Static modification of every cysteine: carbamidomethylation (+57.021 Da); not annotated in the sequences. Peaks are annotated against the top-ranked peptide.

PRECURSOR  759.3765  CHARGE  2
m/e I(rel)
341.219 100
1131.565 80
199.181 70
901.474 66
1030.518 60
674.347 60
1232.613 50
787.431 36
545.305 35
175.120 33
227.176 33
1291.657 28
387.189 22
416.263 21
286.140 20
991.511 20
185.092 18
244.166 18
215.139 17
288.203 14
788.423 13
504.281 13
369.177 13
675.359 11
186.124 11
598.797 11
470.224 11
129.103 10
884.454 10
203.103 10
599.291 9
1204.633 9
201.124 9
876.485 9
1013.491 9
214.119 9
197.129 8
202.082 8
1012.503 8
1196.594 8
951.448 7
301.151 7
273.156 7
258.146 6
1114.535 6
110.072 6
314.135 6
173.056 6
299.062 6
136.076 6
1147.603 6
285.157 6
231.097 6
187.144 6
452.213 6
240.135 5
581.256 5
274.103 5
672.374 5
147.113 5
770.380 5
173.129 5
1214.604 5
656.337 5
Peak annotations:
175.120,y1 +R
288.203,y2 +L
416.263,y3 +Q
545.305,y4 +E
674.347,y5 +E
787.431,y6 +L
901.474,y7 +N
1030.518,y8 +E
1131.565,y9 +T
1232.613,y10 +T
173.056,b2 +GD
286.140,b3 +I
387.189,b4 +T
656.337,y5-H2O
884.454,y7-NH3
1012.503,y8-H2O
1013.491,y8-NH3
1114.535,y9-NH3
1214.604,y10-H2O
369.177,b4-H2O
470.224,b5-H2O
258.146,a3
185.092,internal TT-H2O
187.144,internal IT-CO
197.129,internal IT-H2O
203.103,internal TT
215.139,internal IT
231.097,internal TE
ID: GDITTENLEEQLR
Conf.: very high, 99%
Modifications: none
Chemical formula: C62H104N18O26
Monoisotopic mass: 1516.7369 Da
Intensity explained: 56%
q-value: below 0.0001
Protein match: Acyl-CoA synthetase (Long-chain-fatty-acid--CoA ligase) (FRAAL3400, Q0RKB4)
Organism: Frankia alni
Observed mass: 1516.738 Da
Residues whose order the peaks leave open: G1-D2
Further peaks fit a co-eluting peptide: ILSGGVDSTALYPPK [z=2] - y1 147.113, b2 227.176, y2 244.166, y3 341.219, y4 504.281, y8 876.485, y9 991.511, y11 1147.603, y13 1291.657

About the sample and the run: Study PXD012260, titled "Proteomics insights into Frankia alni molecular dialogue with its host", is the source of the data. The sample was taken from Frankia alni ACN14a. Sample conditions: strain: ACN14a. The enzyme used for digestion was trypsin. Instrument | Q Exactive.